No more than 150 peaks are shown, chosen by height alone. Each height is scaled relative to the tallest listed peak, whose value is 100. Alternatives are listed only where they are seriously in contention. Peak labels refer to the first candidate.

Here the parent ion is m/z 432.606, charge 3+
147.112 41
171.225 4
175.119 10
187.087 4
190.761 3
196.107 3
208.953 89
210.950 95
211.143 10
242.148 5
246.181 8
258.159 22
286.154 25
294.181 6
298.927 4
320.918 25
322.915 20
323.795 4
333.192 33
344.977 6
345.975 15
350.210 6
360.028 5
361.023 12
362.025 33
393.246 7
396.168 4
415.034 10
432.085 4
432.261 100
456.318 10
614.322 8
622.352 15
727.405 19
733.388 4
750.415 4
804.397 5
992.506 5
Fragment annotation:
ion	m/z
y1	147.112
y2	246.181
y4	456.318
b5	614.322
b6	727.405
Plausible peptides:
1. INRETLLPIVK [good]
Modifications: none
Chemical formula: C59H106N16O16
Calculated monoisotopic mass: 1294.7973 Da
Matched intensity: 13%
Bond coverage: 5 of 10
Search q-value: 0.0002
From protein: UTP--glucose-1-phosphate uridylyltransferase (rml-1, Q9XUS5)
Location: 211-221
Observed mass: 1294.796 Da

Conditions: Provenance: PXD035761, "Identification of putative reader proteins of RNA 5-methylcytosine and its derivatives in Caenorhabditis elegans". Organism(s): Caenorhabditis elegans. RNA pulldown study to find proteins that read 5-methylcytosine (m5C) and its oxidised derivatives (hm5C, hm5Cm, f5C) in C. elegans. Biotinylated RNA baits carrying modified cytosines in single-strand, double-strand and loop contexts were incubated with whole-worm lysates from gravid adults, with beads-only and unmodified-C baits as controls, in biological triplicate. Sample conditions: material: whole worm lysate, RNA bait pulldown; time: gravid adult; medium: NGM plates with E. coli HB101. Digestion was done with trypsin. Instrument for these spectra: Q Exactive. Processing: isotope clusters collapsed and converted to charge 1; other peaks left as measured.